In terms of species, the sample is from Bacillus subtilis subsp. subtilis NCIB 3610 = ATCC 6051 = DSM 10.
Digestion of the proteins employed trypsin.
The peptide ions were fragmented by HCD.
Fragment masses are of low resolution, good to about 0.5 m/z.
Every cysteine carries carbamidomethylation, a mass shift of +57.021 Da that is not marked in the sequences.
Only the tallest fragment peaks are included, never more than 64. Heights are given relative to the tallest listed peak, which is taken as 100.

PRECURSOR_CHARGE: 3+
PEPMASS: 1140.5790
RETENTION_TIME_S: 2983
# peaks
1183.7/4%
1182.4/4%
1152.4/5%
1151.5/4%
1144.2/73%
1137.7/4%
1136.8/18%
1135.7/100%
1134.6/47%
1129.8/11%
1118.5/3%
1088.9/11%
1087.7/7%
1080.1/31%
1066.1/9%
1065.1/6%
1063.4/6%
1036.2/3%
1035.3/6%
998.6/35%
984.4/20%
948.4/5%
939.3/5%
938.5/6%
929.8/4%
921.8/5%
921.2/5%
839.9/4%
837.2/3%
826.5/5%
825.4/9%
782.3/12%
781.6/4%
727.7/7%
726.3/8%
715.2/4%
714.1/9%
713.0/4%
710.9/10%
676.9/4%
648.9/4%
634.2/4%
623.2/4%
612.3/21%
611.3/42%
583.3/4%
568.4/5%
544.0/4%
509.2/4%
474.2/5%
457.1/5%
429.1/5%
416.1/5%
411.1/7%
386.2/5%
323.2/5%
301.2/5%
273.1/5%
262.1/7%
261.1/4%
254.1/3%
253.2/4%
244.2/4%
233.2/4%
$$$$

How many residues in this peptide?
The peptide has 30 residues.

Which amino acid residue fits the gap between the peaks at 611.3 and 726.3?
The observed gap, 115.0, agrees with the residue mass of aspartate (D), 115.0.

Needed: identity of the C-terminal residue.
Arginine, R.

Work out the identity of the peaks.
y2: 262.1
y4: 474.2
y5: 611.3
y6: 726.3
y7: 825.4
y8: 938.5
y10: 1134.6
b3: 386.2
b8: 948.4
b10: 1182.4
b2-H2O: 253.2
y13(2+) or b15-NH3(2+): 782.3
y5 isotope: 612.3
y7 isotope: 826.5

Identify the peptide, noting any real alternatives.
NRDTVQYASFLGAGVYDHYQPVIVDHVISR (prob. 0.99)

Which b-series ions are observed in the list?
b3, b8 and b10.

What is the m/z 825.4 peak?
m/z 825.4 corresponds to y7, i.e. the last 7 residues (VDHVISR), charge 1+.

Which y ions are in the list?
y2, y4, y5, y6, y7, y8 and y10.

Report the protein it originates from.
Probable glycine dehydrogenase (decarboxylating) subunit 1 (gcvPA, P54376), residues 64 to 93.